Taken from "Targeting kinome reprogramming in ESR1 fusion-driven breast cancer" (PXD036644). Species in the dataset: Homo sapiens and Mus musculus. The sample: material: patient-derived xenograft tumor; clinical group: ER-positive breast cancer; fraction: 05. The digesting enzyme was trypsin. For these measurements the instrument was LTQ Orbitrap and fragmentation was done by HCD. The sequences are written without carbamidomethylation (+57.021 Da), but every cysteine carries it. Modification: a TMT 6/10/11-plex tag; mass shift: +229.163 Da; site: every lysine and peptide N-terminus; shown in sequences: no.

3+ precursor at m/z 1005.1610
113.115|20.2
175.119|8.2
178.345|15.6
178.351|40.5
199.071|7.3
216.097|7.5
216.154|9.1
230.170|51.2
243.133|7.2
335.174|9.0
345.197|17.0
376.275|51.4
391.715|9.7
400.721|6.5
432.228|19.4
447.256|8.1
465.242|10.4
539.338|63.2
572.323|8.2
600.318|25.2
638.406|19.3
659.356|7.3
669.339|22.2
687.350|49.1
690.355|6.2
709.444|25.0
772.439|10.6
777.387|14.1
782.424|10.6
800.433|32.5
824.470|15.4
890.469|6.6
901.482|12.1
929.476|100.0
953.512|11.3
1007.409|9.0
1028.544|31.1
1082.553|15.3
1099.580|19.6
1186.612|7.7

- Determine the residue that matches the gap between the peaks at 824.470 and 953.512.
  For a gap of 129.042, the match is glutamate (E), with residue mass 129.043.

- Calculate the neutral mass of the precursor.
  It is 3012.461 Da, since (m/z − 1.00728) × 3 gives that value.

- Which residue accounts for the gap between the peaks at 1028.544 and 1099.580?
  The gap comes to 71.036. The residue that fits is alanine (A), residue mass 71.037.

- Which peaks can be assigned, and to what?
  929.476: b7
539.338: y2
376.275: y1
230.170: tag ion
687.350: b5
800.433: b6
1028.544: b8
600.318: b4
709.444: y4
669.339: b5-H2O
1099.580: b9
432.228: b2
638.406: y3
345.197: b1
824.470: y5
1082.553: y7
901.482: a7
953.512: y6
772.439: a6
782.424: b6-H2O
572.323: a4
1186.612: b10
216.097: internal SQ
659.356: a5
243.133: internal LE

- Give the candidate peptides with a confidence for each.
  * DSPASLEVASSQSSENLEEDAVYK | 99%

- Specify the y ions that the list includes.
  y1, y2, y3, y4, y5, y6 and y7.

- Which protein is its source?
  Caspase-4 (CASP4, P49662, Homo sapiens), residues 270 to 293.

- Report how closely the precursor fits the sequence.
  The calculated m/z is 1005.1678, so the error is -6.8 ppm.

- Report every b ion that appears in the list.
  b1, b2, b4, b5, b6, b7, b8, b9 and b10.